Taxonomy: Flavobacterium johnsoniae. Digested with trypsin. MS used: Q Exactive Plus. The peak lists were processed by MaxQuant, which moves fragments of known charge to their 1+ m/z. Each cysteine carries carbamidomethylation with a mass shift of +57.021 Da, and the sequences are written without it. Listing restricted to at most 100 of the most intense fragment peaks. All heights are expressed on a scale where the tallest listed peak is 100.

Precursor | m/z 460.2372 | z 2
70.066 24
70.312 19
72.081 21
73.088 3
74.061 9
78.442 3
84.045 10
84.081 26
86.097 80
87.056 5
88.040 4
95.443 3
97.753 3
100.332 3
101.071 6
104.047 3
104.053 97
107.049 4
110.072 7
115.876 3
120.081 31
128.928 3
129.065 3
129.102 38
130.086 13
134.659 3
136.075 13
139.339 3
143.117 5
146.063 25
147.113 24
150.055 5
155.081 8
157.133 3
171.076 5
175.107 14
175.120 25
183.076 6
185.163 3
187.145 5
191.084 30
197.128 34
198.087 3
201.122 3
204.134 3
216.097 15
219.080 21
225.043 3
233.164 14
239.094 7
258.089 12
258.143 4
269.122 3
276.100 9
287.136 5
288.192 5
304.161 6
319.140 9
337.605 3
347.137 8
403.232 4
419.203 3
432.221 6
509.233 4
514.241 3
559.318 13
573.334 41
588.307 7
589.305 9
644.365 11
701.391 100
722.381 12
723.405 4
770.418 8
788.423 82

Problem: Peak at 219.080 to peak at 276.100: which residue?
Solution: The gap equals 57.020 and corresponds to glycine (G), which has a residue mass of 57.021.

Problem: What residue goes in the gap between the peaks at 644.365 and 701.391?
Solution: The peaks are 57.026 apart, matching glycine (G) with residue mass 57.021.

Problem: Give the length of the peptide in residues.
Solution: A total of 9 residues.

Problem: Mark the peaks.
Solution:
mz,ion
175.120,y1 +R
304.161,y2 +E
403.232,y3 +V
573.334,y5 +IG
644.365,y6 +A
701.391,y7 +G
788.423,y8 +S
219.080,b2 +MS
276.100,b3 +G
347.137,b4 +A
287.136,y2-NH3
770.418,y8-H2O
258.089,b3-H2O
191.084,a2
101.071,int(GA-CO)
129.065,int(GA)
198.087,int(SGA-H2O)
216.097,int(SGA)
72.081,Imm-V
84.045,Imm-E-H2O
86.097,Imm-L/I
104.053,Imm-M

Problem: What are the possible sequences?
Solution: MSGAIGVER, firm, 99%